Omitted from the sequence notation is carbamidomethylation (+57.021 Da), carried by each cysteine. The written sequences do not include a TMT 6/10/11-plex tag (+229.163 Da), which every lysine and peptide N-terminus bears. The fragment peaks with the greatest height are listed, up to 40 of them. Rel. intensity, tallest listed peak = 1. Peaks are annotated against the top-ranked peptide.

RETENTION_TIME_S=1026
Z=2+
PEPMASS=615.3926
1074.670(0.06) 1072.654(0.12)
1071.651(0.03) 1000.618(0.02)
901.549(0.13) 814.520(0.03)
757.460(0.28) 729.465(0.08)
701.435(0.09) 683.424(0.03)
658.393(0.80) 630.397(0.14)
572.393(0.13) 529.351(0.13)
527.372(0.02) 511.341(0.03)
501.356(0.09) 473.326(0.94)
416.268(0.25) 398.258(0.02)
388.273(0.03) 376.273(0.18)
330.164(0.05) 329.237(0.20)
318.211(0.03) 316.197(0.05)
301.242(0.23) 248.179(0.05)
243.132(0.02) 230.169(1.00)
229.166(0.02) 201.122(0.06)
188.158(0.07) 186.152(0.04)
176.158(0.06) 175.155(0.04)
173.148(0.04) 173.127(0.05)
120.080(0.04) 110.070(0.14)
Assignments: 376.273 = y1 +K, 473.326 = y2 +P, 572.393 = y3 +V, 701.435 = y4 +E, 814.520 = y5 +I, 901.549 = y6 +S, 329.237 = b1 +V, 416.268 = b2 +S, 529.351 = b3 +I, 658.393 = b4 +E, 757.460 = b5 +V, 683.424 = y4-H2O, 398.258 = b2-H2O, 511.341 = b3-H2O, 301.242 = a1, 388.273 = a2, 501.356 = a3, 630.397 = a4, 729.465 = a5, 173.127 = internal SI-CO, 201.122 = internal SI, 243.132 = internal IE, 330.164 = internal SIE, 230.169 = cleaved tag
Best candidate: VSIEVPK
Est. probability: 99%
Alternatives: none in contention
PTMs: only the fixed ones | Molecular formula: C51[13C]8H102N10[15N]2O15 | Theoretical neutral mass: 1228.7797 Da | Mass error: -7.3 ppm | Matched intensity: 86% | Cleavages seen: 6 of 6 | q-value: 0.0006 | Precursor neutral mass: 1228.771 Da | Order not shown by the fragments: none

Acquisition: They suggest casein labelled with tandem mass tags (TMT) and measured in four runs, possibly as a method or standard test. enzyme=trypsin. Which fragmentation method? HCD.